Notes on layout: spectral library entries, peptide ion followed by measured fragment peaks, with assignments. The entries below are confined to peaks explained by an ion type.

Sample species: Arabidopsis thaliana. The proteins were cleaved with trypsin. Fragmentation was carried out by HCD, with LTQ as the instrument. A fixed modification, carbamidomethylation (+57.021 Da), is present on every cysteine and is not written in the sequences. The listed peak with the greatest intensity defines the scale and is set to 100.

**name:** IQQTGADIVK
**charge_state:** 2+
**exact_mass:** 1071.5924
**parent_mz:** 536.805
mz,relative abundance,assignment
101.0712,31,Q immonium
129.1021,93,y(1)-H2O
130.0863,38,y(1)-NH3
147.1126,78,y(1)
225.1226,38,b(2)-NH3
242.1494,100,b(2)
246.1810,27,y(2)
471.2541,50,b(4)
602.3499,33,y(6)
703.3984,51,y(7)
813.4458,79,y(8)-H2O
814.4310,69,y(8)-NH3
831.4593,54,y(8)
942.4913,20,y(9)-NH3
Conf.: 99%